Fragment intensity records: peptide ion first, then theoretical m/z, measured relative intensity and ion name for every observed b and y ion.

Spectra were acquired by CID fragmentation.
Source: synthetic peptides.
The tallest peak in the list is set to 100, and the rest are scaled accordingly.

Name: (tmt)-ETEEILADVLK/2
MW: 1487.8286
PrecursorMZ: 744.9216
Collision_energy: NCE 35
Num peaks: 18
260.197 10 y2
359.265 20 y3
460.260 3 b2
474.292 8 y4
515.295 1 y9++
545.329 9 y5
589.303 13 b3
658.413 9 y6
718.346 46 b4
771.497 6 y7
831.430 100 b5
900.540 13 y8
944.514 31 b6
1015.551 20 b7
1029.583 3 y9
1130.630 93 y10
1229.646 38 b9
1342.730 21 b10

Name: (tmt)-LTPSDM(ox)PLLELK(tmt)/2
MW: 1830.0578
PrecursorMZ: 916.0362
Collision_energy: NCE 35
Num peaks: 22
343.254 14 b1
376.276 10 y1
444.302 30 b2
489.360 19 y2
618.402 11 y3
628.387 2 b4
694.389 3 y10++
731.486 6 y4
743.414 100 b5
744.913 6 y11++
844.570 3 y5
890.449 9 b6
941.623 19 y6
1088.659 52 y7
1100.586 2 b8
1203.686 1 y8
1213.670 6 b9
1290.718 2 y9
1342.713 13 b10
1387.770 32 y10
1455.797 6 b11
1488.818 11 y11

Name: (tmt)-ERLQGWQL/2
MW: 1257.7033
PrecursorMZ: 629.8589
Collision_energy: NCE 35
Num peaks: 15
260.160 2 y2
359.213 7 b1
378.732 5 b4++
407.243 6 b5++
446.240 1 y3
450.756 2 y7++
500.282 23 b6++
515.314 7 b2
564.312 100 b7++
744.404 1 y6
756.457 8 b4
813.478 5 b5
900.505 10 y7
999.557 17 b6
1127.616 1 b7